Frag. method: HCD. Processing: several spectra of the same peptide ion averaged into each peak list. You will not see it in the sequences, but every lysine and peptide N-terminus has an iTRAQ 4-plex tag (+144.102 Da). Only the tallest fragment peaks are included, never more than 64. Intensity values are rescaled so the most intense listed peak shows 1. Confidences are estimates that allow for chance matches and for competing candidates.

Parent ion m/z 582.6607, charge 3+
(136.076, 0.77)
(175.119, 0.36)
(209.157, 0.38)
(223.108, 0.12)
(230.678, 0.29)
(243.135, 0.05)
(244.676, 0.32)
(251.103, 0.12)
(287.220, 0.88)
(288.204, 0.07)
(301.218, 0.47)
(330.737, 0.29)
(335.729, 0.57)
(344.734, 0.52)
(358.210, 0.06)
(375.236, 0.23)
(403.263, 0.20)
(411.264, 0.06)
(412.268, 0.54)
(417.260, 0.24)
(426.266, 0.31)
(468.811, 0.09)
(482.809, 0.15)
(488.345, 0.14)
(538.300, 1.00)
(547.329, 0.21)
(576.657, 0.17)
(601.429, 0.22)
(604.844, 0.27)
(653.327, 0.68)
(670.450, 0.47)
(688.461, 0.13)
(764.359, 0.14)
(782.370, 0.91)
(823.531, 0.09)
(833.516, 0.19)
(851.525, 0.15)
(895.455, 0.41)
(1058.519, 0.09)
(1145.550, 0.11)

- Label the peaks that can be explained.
  y1 = 175.12, y2 = 288.20, y3 = 375.24, y4 = 538.30, y5 = 653.33, y6 = 782.37, y7 = 895.46, y8 = 1058.52, y9 = 1145.55, b1^2+ = 209.16, b2 = 488.35, b2^2+ = 244.68, b3 = 601.43, b3^2+ = 301.22, b4 = 688.46, b4^2+ = 344.73, b5 = 851.53, b5^2+ = 426.27, b6^2+ = 482.81, b7^2+ = 547.33, b8^2+ = 604.84, y3-NH3 = 358.21, y6-H2O = 764.36, b4-H2O = 670.45, b4-H2O^2+ = 335.73, b5-H2O = 833.52, b5-H2O^2+ = 417.26, a5 = 823.53, parent-H2O^3+ = 576.66, int(SY-CO) = 223.11, int(LE) = 243.14, int(SY) = 251.10, immonium Y = 136.08

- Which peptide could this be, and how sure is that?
  KALSYLEDYSLR, very strong, 99%